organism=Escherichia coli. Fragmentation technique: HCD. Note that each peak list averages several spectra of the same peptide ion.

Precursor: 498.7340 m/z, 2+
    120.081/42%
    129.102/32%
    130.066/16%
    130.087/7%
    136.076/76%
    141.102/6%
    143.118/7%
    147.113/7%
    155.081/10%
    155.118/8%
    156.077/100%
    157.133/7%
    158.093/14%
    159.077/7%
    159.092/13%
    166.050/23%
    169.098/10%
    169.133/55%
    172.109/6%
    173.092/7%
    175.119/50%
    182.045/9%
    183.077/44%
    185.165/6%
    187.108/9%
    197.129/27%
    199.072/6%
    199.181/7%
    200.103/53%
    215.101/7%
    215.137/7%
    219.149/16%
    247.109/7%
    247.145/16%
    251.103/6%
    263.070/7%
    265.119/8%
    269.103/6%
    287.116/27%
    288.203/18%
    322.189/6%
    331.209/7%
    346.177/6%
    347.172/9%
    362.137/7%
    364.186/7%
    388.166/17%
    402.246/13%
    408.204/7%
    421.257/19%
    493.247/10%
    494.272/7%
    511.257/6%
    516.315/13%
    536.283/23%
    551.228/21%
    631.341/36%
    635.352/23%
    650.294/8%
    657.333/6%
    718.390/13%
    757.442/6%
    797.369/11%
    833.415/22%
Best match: AQFVYTMH (99%)
Formula: C46H65N11O12S | Monoisotopic mass: 995.4535 Da | Explained intensity: 40% | Bonds covered: 6 of 7 | Order taken from the database: A1-Q2
Peak annotations: 156.077 y1 +H | 287.116 y2 +M | 388.166 y3 +T | 551.228 y4 +Y | 650.294 y5 +V | 797.369 y6 +F | 200.103 b2 +AQ | 347.172 b3 +F | 269.103 y2-H2O | 183.077 b2-NH3 | 172.109 a2 | 346.177 internal-VYT-H2O | 364.186 internal-VYT | 511.257 internal-FVYT | 120.081 imm F | 136.076 imm Y